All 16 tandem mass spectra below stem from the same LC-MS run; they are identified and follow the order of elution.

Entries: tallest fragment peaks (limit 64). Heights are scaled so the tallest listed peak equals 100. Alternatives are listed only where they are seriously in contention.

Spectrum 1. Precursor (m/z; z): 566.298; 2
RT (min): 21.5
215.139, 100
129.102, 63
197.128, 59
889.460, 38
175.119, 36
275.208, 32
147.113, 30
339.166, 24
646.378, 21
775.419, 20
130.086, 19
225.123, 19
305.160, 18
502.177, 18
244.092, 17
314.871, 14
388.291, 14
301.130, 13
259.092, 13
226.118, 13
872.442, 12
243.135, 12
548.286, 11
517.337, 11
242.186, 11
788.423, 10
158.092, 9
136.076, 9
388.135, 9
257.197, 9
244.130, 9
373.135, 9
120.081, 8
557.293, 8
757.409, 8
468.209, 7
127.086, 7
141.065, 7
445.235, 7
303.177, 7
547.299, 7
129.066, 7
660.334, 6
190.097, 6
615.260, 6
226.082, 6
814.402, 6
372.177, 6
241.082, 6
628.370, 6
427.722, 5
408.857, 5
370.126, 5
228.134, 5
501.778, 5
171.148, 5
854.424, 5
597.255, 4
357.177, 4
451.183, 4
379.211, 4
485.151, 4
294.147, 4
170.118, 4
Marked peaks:
- 147.113: y1
- 275.208: y2
- 388.291: y3
- 517.337: y4
- 646.378: y5
- 775.419: y6
- 889.460: y7
- 445.235: y7++
- 501.778: y8++
- 243.135: b2
- 357.177: b3
- 615.260: b5
- 129.102: y1-H2O
- 130.086: y1-NH3
- 257.197: y2-H2O
- 628.370: y5-H2O
- 757.409: y6-H2O
- 379.211: y6-H2O++
- 872.442: y7-NH3
- 225.123: b2-H2O
- 339.166: b3-H2O
- 468.209: b4-H2O
- 597.255: b5-H2O
- 215.139: a2
- 557.293: precursor-H2O++
- 226.082: internal-NE-H2O
- 228.134: internal-LN
- 241.082: internal-EE-H2O
- 242.186: internal-IK
- 244.092: internal-NE
- 259.092: internal-EE
- 370.126: internal-EEE-H2O
- 372.177: internal-EEI
- 373.135: internal-NEE
- 388.135: internal-EEE
- 502.177: internal-NEEE
Candidate: ELNEEEIKK (confidence 0.99)
Share of listed intensity explained: 66%
Bond coverage: 8 of 8
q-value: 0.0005
Protein's organism: Echinicola pacifica

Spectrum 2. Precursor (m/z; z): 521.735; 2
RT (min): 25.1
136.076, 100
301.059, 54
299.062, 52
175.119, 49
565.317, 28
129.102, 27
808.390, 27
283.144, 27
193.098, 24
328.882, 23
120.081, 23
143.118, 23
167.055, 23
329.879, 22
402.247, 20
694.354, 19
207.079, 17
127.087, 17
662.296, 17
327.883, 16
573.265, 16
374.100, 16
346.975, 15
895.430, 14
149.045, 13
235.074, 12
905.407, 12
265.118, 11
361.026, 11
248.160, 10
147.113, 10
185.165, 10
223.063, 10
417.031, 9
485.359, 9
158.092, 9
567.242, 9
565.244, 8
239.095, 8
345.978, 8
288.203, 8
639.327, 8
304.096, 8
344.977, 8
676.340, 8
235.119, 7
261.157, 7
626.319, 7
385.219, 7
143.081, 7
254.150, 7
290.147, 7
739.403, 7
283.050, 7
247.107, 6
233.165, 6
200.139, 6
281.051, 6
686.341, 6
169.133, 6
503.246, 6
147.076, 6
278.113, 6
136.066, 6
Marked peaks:
- 175.119: y1
- 288.203: y2
- 402.247: y3
- 565.317: y4
- 694.354: y5
- 808.390: y6
- 895.430: y7
- 235.074: b2
- 158.092: y1-NH3
- 385.219: y3-NH3
- 676.340: y5-H2O
- 207.079: a2
- 136.076: imm. Y
Candidate: M(ox)SNEYNIR (confidence 0.99)
Share of listed intensity explained: 32%
Bond coverage: 7 of 7
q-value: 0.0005
Protein's organism: Echinicola pacifica

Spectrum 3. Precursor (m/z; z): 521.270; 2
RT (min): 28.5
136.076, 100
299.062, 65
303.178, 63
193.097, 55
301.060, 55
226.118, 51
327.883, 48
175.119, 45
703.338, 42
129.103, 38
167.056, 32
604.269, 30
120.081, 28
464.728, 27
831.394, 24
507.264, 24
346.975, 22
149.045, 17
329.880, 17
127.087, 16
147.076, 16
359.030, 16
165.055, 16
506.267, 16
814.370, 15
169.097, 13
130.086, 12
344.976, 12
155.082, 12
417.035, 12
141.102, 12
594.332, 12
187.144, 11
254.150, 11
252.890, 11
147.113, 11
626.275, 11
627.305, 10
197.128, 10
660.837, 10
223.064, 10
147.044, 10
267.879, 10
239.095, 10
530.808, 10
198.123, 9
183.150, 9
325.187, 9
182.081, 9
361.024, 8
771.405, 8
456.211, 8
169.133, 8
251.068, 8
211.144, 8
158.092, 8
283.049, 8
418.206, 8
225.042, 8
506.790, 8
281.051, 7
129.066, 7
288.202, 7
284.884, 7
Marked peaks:
- 175.119: y1
- 303.178: y2
- 418.206: y3
- 604.269: y5
- 703.338: y6
- 831.394: y7
- 464.728: y8++
- 211.144: b2
- 158.092: y1-NH3
- 814.370: y7-NH3
- 456.211: y8-NH3++
- 183.150: a2
- 325.187: internal-PQV
- 626.275: internal-PQVGED
Candidate: IPQVGEDQR (confidence 0.99)
Share of listed intensity explained: 24%
Bond coverage: 7 of 8
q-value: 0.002
Protein's organism: Salpingoeca rosetta

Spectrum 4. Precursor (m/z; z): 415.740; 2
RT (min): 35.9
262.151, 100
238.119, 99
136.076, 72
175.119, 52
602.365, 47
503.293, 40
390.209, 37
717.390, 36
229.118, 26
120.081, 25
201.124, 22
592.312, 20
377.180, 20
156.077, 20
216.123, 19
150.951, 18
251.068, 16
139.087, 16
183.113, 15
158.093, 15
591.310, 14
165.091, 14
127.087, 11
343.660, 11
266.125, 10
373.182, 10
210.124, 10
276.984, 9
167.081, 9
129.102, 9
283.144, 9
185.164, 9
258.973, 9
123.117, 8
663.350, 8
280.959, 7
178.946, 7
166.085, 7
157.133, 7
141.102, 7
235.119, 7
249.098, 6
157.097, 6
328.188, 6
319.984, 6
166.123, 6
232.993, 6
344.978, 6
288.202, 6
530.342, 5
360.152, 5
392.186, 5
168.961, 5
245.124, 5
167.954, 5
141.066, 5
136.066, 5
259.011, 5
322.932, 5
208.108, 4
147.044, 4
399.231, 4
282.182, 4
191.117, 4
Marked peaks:
- 175.119: y1
- 390.209: y3
- 503.293: y4
- 602.365: y5
- 717.390: y6
- 229.118: b2
- 328.188: b3
- 158.093: y1-NH3
- 373.182: y3-NH3
- 201.124: a2
Candidate: IDVLTNR (confidence 0.90); or LDVITNR (confidence 0.05)
Share of listed intensity explained: 28%
Bond coverage: 5 of 6

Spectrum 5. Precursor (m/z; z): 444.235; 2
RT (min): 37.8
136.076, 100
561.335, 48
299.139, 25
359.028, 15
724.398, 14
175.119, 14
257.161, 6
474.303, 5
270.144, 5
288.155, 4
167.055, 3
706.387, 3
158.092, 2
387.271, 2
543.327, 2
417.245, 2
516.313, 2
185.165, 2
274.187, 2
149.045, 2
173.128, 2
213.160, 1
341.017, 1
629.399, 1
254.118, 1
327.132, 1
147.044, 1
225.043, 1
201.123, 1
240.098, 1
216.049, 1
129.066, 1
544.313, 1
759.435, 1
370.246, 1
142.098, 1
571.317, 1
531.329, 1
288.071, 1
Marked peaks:
- 175.119: y1
- 274.187: y2
- 387.271: y3
- 474.303: y4
- 561.335: y5
- 724.398: y6
- 327.132: b2
- 158.092: y1-NH3
- 257.161: y2-NH3
- 370.246: y3-NH3
- 543.327: y5-H2O
- 544.313: y5-NH3
- 706.387: y6-H2O
- 299.139: a2
- 173.128: internal-SL-CO
- 185.165: internal-LV-CO
- 201.123: internal-SL
- 213.160: internal-LV
- 270.144: internal-SSL-H2O
- 288.155: internal-SSL
- 136.076: imm. Y
Candidate: YYSSLVR (confidence 0.99)
Share of listed intensity explained: 86%
Bond coverage: 6 of 6
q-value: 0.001
Protein's organism: Echinicola pacifica

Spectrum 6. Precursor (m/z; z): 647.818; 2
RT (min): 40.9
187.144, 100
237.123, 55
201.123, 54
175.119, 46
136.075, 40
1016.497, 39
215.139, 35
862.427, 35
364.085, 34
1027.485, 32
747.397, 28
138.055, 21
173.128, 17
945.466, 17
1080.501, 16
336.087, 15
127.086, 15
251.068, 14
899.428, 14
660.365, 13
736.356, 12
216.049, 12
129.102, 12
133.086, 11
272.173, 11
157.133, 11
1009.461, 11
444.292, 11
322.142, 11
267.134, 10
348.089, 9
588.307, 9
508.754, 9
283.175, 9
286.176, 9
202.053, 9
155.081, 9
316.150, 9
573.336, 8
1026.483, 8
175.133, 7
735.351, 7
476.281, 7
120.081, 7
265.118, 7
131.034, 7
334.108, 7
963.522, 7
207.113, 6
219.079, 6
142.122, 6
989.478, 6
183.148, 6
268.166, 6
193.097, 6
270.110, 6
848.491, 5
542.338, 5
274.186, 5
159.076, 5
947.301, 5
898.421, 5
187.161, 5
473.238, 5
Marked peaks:
- 175.119: y1
- 274.186: y2
- 444.292: y4
- 573.336: y5
- 660.365: y6
- 747.397: y7
- 862.427: y8
- 1009.461: y9
- 1080.501: y10
- 215.139: b2
- 286.176: b3
- 945.466: y9-CH4SO
- 1016.497: y10-CH4SO
- 268.166: b3-H2O
- 187.144: a2
- 334.108: internal-AM(ox)D
Candidate: TIAM(ox)DSSEGLVR (confidence 0.99)
Share of listed intensity explained: 39%
Bond coverage: 9 of 11
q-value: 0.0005
Protein's organism: Echinicola pacifica

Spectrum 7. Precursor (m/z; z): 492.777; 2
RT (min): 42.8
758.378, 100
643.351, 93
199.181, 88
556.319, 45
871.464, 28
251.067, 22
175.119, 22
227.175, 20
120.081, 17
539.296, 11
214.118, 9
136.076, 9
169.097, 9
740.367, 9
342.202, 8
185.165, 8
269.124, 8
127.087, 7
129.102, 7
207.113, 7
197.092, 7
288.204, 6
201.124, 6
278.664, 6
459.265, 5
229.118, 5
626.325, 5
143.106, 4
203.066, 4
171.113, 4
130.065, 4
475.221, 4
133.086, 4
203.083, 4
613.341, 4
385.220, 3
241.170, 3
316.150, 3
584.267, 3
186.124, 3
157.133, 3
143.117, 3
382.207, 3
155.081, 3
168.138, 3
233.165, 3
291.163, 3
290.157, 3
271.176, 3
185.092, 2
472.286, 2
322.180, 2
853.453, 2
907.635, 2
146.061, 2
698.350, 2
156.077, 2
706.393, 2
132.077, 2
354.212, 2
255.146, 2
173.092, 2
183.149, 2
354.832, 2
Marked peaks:
- 175.119: y1
- 288.204: y2
- 459.265: y4
- 556.319: y5
- 278.664: y5++
- 643.351: y6
- 322.180: y6++
- 758.378: y7
- 871.464: y8
- 227.175: b2
- 342.202: b3
- 271.176: y2-NH3
- 385.220: y3-NH3
- 539.296: y5-NH3
- 626.325: y6-NH3
- 740.367: y7-H2O
- 853.453: y8-H2O
- 199.181: a2
- 127.087: internal-PG-CO
- 155.081: internal-PG
- 185.092: internal-SP
- 201.124: internal-LD-CO
- 203.066: internal-DS
- 229.118: internal-LD
- 269.124: internal-PGN
- 316.150: internal-LDS
- 382.207: internal-PGNL
Candidate: ILDSPGNLR (confidence 0.99)
Share of listed intensity explained: 74%
Bond coverage: 7 of 8
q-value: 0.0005
Protein's organism: Echinicola pacifica

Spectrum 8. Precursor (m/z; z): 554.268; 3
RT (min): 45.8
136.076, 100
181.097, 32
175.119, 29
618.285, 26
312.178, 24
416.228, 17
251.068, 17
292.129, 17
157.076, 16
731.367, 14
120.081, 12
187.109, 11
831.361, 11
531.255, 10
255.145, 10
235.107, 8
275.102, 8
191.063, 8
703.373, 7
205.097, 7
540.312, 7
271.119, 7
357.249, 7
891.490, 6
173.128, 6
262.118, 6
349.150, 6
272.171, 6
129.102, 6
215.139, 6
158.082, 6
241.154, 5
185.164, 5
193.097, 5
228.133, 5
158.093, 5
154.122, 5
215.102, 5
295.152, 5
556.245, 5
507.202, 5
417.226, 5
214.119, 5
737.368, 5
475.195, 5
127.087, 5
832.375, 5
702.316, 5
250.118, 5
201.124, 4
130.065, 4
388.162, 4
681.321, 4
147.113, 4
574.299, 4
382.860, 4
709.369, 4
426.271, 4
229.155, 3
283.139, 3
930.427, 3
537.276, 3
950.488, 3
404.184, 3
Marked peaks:
- 175.119: y1
- 272.171: y2
- 416.228: y4
- 531.255: y5
- 618.285: y6
- 731.367: y7
- 388.162: b3
- 475.195: b4
- 702.316: b6
- 831.361: b7
- 930.427: b8
- 158.093: y1-NH3
- 255.145: y2-NH3
- 556.245: b5-H2O
- 173.128: internal-LS-CO
- 187.109: internal-SV
- 201.124: internal-LS
- 228.133: internal-VQ
- 136.076: imm. Y
Candidate: SYHSVQEVLSDGSPR (confidence 0.99)
Share of listed intensity explained: 46%
Bond coverage: 10 of 14
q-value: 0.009
Protein's organism: Salpingoeca rosetta

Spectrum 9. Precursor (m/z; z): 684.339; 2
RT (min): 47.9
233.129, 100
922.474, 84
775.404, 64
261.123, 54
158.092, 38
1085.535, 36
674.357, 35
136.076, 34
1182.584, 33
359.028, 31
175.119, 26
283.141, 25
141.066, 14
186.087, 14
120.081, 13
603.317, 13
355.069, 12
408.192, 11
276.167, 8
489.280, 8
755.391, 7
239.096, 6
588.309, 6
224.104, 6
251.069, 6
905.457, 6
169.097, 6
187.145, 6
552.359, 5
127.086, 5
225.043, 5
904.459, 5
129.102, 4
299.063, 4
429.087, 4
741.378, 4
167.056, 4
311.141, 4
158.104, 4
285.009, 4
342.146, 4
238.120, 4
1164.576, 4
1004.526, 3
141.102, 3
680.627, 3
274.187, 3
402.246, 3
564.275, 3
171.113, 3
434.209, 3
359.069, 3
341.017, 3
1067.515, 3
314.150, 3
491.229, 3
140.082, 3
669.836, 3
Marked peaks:
- 175.119: y1
- 402.246: y3
- 489.280: y4
- 603.317: y5
- 674.357: y6
- 775.404: y7
- 922.474: y8
- 1085.535: y9
- 1182.584: y10
- 186.087: b2
- 283.141: b3
- 904.459: y8-H2O
- 1067.515: y9-H2O
- 1164.576: y10-H2O
- 158.092: a2
- 141.102: internal-AP-CO
- 169.097: internal-AP
- 233.129: internal-PY-CO
- 261.123: internal-PY
- 311.141: internal-YF
- 408.192: internal-PYF
- 120.081: imm. F
- 136.076: imm. Y
Candidate: NAPYFTANSNIR (confidence 0.99)
Share of listed intensity explained: 76%
Bond coverage: 9 of 11
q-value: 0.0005
Protein's organism: Echinicola pacifica

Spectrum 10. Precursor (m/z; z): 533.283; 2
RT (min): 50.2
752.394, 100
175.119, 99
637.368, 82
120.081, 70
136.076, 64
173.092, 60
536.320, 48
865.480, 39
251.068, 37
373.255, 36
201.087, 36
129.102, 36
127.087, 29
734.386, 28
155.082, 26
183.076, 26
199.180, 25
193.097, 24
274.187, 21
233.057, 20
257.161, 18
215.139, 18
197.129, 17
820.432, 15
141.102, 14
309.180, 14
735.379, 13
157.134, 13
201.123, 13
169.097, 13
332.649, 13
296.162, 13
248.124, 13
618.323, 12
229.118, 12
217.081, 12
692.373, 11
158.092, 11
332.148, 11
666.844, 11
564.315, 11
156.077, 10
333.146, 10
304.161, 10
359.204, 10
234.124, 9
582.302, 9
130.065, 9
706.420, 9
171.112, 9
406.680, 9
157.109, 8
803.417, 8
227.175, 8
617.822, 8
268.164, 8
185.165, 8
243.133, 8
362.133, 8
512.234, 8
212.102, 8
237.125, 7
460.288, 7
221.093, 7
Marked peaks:
- 175.119: y1
- 274.187: y2
- 373.255: y3
- 536.320: y4
- 637.368: y5
- 752.394: y6
- 865.480: y7
- 201.087: b2
- 157.109: y1-H2O
- 158.092: y1-NH3
- 257.161: y2-NH3
- 734.386: y6-H2O
- 183.076: b2-H2O
- 296.162: b3-H2O
- 512.234: b5-H2O
- 173.092: a2
- 201.123: internal-LD-CO
- 217.081: internal-DT
- 229.118: internal-LD
- 136.076: imm. Y
Candidate: EALDTYVVR (confidence 0.99)
Share of listed intensity explained: 53%
Bond coverage: 7 of 8
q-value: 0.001
Protein's organism: Salpingoeca rosetta

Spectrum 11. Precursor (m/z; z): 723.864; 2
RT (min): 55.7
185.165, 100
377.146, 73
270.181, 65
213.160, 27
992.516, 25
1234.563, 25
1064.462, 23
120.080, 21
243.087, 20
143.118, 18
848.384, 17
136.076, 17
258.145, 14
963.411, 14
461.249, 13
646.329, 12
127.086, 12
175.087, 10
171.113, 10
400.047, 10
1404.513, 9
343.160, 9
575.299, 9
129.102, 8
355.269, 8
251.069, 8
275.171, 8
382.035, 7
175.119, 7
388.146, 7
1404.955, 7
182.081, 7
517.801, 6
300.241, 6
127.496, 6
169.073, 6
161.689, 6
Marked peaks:
- 275.171: y2
- 461.249: y3
- 575.299: y4
- 646.329: y5
- 848.384: y7
- 963.411: y8
- 1064.462: y9
- 1234.563: y11
- 213.160: b2
- 270.181: b3
- 129.102: y1-H2O
- 258.145: y2-NH3
- 185.165: a2
- 143.118: internal-GL-CO
- 171.113: internal-GL
- 388.146: internal-SDAN
Candidate: IVGLTDSDANWQK (confidence 0.99)
Share of listed intensity explained: 57%
Bond coverage: 9 of 12
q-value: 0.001
Protein's organism: Salpingoeca rosetta

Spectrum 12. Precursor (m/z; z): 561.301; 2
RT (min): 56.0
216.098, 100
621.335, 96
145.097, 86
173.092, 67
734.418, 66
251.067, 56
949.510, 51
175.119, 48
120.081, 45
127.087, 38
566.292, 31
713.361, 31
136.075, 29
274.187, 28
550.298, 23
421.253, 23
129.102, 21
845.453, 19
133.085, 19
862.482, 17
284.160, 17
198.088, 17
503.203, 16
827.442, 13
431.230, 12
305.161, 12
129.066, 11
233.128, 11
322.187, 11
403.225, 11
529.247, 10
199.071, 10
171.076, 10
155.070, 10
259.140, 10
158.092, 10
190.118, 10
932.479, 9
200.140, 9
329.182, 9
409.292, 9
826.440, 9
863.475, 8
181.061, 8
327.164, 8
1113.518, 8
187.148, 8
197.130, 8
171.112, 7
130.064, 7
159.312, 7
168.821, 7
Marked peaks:
- 175.119: y1
- 322.187: y2
- 421.253: y3
- 550.298: y4
- 621.335: y5
- 734.418: y6
- 862.482: y7
- 949.510: y8
- 173.092: b2
- 158.092: y1-NH3
- 305.161: y2-NH3
- 845.453: y7-NH3
- 932.479: y8-NH3
- 145.097: a2
- 198.088: internal-SQ-H2O
- 216.098: internal-SQ
- 329.182: internal-SQL
- 120.081: imm. F
Candidate: TASQLAEVFR (confidence 0.99)
Share of listed intensity explained: 58%
Bond coverage: 8 of 9
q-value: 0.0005
Protein's organism: Salpingoeca rosetta

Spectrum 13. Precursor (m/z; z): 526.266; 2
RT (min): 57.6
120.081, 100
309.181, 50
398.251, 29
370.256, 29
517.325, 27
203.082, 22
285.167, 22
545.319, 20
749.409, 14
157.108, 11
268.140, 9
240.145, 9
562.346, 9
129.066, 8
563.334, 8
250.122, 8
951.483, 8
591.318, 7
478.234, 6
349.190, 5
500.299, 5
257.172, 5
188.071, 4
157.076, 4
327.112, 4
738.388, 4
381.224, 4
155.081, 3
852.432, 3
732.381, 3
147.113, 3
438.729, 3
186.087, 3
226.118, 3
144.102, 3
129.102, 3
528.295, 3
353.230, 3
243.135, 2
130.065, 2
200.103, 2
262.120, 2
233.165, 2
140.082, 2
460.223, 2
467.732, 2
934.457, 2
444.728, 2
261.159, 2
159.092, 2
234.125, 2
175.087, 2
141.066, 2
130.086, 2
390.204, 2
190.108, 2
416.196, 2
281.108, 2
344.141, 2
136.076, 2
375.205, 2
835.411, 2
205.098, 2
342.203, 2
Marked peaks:
- 147.113: y1
- 250.122: y2
- 349.190: y3
- 478.234: y4
- 591.318: y5
- 738.388: y6
- 852.432: y7
- 129.066: b2
- 200.103: b3
- 129.102: y1-H2O
- 130.086: y1-NH3
- 460.223: y4-H2O
- 835.411: y7-NH3
- 342.203: internal-LEV
- 375.205: internal-NFL
- 390.204: internal-FLE
- 120.081: imm. F
Candidate: AGANFLEVCK (confidence 0.90)

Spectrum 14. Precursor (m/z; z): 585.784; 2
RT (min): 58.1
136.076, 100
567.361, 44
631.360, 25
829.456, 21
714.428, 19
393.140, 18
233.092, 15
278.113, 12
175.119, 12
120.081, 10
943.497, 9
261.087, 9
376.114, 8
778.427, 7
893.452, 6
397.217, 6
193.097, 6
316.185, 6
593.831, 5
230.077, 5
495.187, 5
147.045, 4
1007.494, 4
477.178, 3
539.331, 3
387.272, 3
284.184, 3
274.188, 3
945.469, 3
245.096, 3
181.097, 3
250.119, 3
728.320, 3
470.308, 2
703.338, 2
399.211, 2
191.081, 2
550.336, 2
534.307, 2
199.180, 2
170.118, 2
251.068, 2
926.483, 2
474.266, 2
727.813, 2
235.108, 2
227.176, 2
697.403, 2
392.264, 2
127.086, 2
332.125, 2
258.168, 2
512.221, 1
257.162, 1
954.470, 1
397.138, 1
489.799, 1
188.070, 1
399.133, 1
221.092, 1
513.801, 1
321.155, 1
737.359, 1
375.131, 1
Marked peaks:
- 175.119: y1
- 274.188: y2
- 387.272: y3
- 534.307: y4
- 631.360: y5
- 316.185: y5++
- 778.427: y6
- 893.452: y7
- 1007.494: y8
- 278.113: b2
- 393.140: b3
- 257.162: y2-NH3
- 470.308: y4-CH4SO
- 567.361: y5-CH4SO
- 284.184: y5-CH4SO++
- 714.428: y6-CH4SO
- 829.456: y7-CH4SO
- 943.497: y8-CH4SO
- 261.087: b2-NH3
- 375.131: b3-H2O
- 376.114: b3-NH3
- 250.119: a2
- 230.077: internal-ND
- 245.096: internal-PM(ox)
- 120.081: imm. F
- 136.076: imm. Y
Candidate: YNDFPM(ox)IVR (confidence 0.99)
Share of listed intensity explained: 77%
Bond coverage: 8 of 8
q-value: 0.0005
Protein's organism: Echinicola pacifica

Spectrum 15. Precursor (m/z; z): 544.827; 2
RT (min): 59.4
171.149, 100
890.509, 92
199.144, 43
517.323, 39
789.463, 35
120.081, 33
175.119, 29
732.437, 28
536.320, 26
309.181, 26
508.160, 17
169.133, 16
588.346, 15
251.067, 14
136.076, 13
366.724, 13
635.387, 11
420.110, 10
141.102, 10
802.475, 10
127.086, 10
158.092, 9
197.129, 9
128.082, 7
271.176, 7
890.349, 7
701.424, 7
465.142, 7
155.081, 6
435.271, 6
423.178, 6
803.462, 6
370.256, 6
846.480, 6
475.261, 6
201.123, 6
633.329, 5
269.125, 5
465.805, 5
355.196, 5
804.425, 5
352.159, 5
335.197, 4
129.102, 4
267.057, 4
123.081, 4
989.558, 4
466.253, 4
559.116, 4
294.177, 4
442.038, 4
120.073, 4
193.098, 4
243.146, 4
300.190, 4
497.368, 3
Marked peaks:
- 175.119: y1
- 435.271: y3
- 536.320: y4
- 635.387: y5
- 732.437: y6
- 366.724: y6++
- 789.463: y7
- 890.509: y8
- 199.144: b2
- 300.190: b3
- 158.092: y1-NH3
- 271.176: y2-NH3
- 171.149: a2
- 127.086: internal-GP-CO
- 155.081: internal-GP
- 169.133: internal-PV-CO
- 197.129: internal-PV
- 201.123: internal-VT
- 355.196: internal-VTGP
- 120.081: imm. F
Candidate: VVTGPVTFIR (confidence 0.99)
Share of listed intensity explained: 63%
Bond coverage: 7 of 9
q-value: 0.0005
Protein's organism: Salpingoeca rosetta

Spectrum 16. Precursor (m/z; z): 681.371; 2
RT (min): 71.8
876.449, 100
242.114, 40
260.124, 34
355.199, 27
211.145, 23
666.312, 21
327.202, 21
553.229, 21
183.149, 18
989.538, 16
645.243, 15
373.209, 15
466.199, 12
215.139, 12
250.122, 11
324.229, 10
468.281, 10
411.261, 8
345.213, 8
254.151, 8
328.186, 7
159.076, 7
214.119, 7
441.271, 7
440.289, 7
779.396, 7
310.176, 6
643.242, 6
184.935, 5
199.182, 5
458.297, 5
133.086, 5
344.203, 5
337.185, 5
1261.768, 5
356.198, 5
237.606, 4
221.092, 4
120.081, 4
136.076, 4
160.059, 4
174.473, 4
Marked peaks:
- 250.122: y2
- 466.199: y4
- 553.229: y5
- 666.312: y6
- 779.396: y7
- 876.449: y8
- 989.538: y9
- 159.076: b2
- 260.124: b3
- 373.209: b4
- 242.114: b3-H2O
- 355.199: b4-H2O
- 468.281: b5-H2O
- 345.213: a4
- 183.149: internal-LP-CO
- 211.145: internal-LP
- 215.139: internal-TL
- 324.229: internal-LLP
- 411.261: internal-PILS
Candidate: TGTLLPILSSECK (confidence 0.90)
Protein's organism: Echinicola pacifica

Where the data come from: The enzyme used for digestion was trypsin.